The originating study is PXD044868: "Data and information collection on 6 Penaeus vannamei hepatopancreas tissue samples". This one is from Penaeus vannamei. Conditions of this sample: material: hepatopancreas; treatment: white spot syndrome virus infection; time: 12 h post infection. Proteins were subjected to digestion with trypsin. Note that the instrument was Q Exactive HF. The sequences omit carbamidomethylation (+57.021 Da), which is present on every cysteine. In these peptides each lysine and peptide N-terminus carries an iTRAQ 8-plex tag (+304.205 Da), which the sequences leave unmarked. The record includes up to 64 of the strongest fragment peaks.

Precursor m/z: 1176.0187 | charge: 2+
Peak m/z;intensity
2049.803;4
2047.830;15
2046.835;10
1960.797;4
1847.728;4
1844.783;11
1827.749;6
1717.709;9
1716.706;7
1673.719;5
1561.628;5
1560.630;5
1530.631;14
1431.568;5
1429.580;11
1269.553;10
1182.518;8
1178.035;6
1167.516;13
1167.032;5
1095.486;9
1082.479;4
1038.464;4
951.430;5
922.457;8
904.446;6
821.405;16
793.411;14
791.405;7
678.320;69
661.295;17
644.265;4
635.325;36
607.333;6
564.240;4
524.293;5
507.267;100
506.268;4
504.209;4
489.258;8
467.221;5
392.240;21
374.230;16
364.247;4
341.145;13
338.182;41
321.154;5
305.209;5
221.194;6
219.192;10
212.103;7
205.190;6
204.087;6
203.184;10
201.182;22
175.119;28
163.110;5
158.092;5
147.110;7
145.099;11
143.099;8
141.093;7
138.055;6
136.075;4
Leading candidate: SDQWTCSSGSCIPNEYR
Reliability: high, 99%
Modified residues: only the fixed ones
Formula: C90[13C]7H147N28[15N]O35S2
Share of listed intensity explained: 74%
Protein: Putative basement membrane-specific heparan sulfate proteoglycan core protein isoform X13 (C7M84_008384, A0A423T9T3)
Taxon: Penaeus vannamei
Observed mass: 2350.023 Da
Ions assigned: 175.119 y1, 338.182 y2, 467.221 y3, 678.320 y5, 791.405 y6, 951.430 y7, 1038.464 y8, 1095.486 y9, 1182.518 y10, 1269.553 y11, 1429.580 y12, 1530.631 y13, 1716.706 y14, 1844.783 y15, 392.240 b1, 507.267 b2, 635.325 b3, 821.405 b4, 922.457 b5, 1082.479 b6, 1560.630 b11, 1673.719 b12, 158.092 y1-NH3, 321.154 y2-NH3, 564.240 y4-NH3, 661.295 y5-NH3, 1827.749 y15-NH3, 489.258 b2-H2O, 904.446 b5-H2O, 364.247 a1, 607.333 a3, 793.411 a4, 1167.516 parent-NH3²⁺, 212.103 PN internal, 341.145 PNE internal, 504.209 PNEY internal, 136.075 Y immonium, 1561.628 b11 iso1, 1717.709 y14 iso1